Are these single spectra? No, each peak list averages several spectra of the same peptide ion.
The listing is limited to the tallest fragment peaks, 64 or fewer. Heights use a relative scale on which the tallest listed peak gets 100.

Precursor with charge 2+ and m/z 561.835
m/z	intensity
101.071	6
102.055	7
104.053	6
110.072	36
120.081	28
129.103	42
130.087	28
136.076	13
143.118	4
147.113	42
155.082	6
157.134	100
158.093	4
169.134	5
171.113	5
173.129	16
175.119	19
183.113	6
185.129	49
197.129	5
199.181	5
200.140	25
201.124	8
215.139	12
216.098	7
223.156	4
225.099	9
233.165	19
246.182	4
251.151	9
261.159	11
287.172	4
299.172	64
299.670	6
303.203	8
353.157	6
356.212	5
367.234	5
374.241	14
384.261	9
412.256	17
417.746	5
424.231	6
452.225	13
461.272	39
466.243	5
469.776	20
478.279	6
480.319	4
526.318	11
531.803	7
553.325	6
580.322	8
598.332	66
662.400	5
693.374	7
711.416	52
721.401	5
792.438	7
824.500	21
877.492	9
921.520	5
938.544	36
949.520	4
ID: ALNLLHSAGVK (secure)
Molecular formula: C50H87N15O14
Theoretical neutral mass: 1121.6557 Da
Bonds covered: 10 of 10
Order not shown by the fragments: none
Fragment matches: 110.072 is imm. H | 129.103 is y1-H2O | 130.087 is y1-NH3 | 147.113 is y1 | 157.134 is a2 | 185.129 is b2 | 216.098 is internal SAG | 223.156 is internal LH-CO | 225.099 is internal HS | 246.182 is y2 | 251.151 is internal LH | 299.172 is b3 | 299.670 is y6^2 | 303.203 is y3 | 353.157 is internal HSAG | 356.212 is y7^2 | 374.241 is y4 | 384.261 is a4 | 412.256 is b4 | 461.272 is y5 | 469.776 is y9^2 | 478.279 is internal NLLH | 526.318 is y10^2 | 553.325 is parent-NH3^2 | 580.322 is y6-H2O | 598.332 is y6 | 662.400 is b6 | 711.416 is y7 | 824.500 is y8 | 877.492 is b9 | 921.520 is y9-NH3 | 938.544 is y9

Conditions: The analysed material came from Escherichia coli. The technique used to fragment the peptides was HCD.